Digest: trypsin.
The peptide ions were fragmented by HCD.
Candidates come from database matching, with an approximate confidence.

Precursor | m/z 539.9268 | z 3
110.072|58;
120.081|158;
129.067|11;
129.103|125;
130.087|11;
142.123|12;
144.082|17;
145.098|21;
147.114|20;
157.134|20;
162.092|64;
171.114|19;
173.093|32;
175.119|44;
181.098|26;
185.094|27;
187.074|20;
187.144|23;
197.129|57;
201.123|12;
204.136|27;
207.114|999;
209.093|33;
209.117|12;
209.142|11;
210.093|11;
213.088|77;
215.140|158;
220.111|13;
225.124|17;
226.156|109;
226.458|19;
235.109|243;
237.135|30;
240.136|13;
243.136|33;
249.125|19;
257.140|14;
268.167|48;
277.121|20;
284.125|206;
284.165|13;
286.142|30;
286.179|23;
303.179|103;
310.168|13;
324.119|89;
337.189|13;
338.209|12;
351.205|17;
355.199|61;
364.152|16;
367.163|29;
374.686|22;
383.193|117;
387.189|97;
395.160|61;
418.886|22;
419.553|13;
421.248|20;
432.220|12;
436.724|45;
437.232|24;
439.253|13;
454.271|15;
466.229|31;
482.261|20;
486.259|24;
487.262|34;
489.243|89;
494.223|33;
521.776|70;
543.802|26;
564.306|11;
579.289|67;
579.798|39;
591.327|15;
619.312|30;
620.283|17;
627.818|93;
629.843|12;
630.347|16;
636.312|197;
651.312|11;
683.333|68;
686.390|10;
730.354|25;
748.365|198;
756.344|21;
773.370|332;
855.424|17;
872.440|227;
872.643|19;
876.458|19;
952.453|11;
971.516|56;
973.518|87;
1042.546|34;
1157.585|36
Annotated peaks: y1 at 175.119, y2 at 303.179, y3 at 432.220, y4 at 489.243, y5 at 636.312, y6 at 773.370, y6 2+ at 387.189, y7 at 872.440, y7 2+ at 436.724, y8 at 971.516, y8 2+ at 486.259, y9 at 1042.546, y9 2+ at 521.776, y10 2+ at 579.289, y11 2+ at 627.818, b2 at 235.109, b3 at 364.152, y6-NH3 at 756.344, y12-H2O 2+ at 683.333, a2 at 207.114, int. AV at 171.114, int. PD-CO at 185.094, int. VH-CO at 209.142, int. PD at 213.088, int. VH at 237.135, int. FE-CO at 249.125, int. FE at 277.121, int. PDA at 284.125, int. DAV at 286.142, int. PDAV at 383.193, int. PDAVV at 482.261, imm H at 110.072, imm F at 120.081
Sequence: SFEPDAVVHFGEQR
Match probability: 0.99
Molecular formula: C72H104N20O23 | Mass error: +0.2 ppm | Matched intensity: 63% | Cleavages seen: 12 of 13 | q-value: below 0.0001
Looks chimeric with: EILTALPKPGGGEFGK/3 at m/z 538.64, with y1 at 147.114, y2 at 204.136, b2 at 243.136, y3 at 351.205, y7 at 651.312, y8 at 748.365, y9 at 876.458, y10 at 973.518